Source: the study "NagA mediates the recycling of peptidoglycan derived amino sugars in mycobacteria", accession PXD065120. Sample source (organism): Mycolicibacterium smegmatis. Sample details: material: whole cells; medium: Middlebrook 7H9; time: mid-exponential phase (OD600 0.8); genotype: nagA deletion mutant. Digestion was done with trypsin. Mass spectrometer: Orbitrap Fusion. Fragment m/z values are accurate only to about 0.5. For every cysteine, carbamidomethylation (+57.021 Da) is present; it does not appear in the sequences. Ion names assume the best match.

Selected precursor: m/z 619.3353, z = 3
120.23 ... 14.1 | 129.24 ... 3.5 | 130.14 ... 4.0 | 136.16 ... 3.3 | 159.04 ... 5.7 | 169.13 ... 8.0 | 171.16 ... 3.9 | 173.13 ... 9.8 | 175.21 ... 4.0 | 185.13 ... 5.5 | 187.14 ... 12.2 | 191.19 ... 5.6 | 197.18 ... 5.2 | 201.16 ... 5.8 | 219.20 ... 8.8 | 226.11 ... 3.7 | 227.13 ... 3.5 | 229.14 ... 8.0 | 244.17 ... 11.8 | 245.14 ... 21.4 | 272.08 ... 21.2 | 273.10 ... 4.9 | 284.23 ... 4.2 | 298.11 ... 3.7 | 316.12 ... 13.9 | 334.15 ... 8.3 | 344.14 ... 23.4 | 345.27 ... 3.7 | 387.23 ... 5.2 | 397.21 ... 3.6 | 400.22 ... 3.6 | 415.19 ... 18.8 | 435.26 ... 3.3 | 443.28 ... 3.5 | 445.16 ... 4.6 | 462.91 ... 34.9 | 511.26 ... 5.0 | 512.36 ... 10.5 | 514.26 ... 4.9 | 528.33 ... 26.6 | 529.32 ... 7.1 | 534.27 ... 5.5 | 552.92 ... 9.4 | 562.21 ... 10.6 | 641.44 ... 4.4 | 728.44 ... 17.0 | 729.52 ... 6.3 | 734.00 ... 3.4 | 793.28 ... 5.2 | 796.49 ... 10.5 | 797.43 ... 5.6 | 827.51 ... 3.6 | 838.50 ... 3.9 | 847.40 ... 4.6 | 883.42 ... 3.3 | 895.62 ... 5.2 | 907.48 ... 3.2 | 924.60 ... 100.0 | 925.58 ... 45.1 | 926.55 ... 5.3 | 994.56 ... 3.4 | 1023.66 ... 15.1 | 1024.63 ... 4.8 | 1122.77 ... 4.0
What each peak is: 528.33 -> y4, 641.44 -> y5 +I, 728.44 -> y6 +S, 827.51 -> y7 +V, 924.60 -> y8 +P, 462.91 -> y8++, 1023.66 -> y9 +V, 512.36 -> y9++, 1122.77 -> y10 +V, 173.13 -> b2 +DG, 272.08 -> b3 +V, 130.14 -> y1-NH3, 552.92 -> y10-H2O++, 244.17 -> a3, 562.21 -> y10++ or y15+++, 120.23 -> imm F, 529.32 -> y4 13C, 729.52 -> y6 13C, 925.58 -> y8 13C, 1024.63 -> y9 13C
Top hit: DGVFADEVVPVSIPQRK
Confidence: near certain
Modifications: none | Molecular formula: C83H134N22O26 | Error: +0.1 ppm | Matched intensity: 56% | Backbone bonds with an ion: 9 of 16 | Protein match: Probable acetyl-CoA acetyltransferase (MSMEG_4920, A0R1Y7) | Taxon: Mycolicibacterium smegmatis | Observed mass: 1854.984 Da | Residues whose order the peaks leave open: D1-G2, F4-E7, P14-K17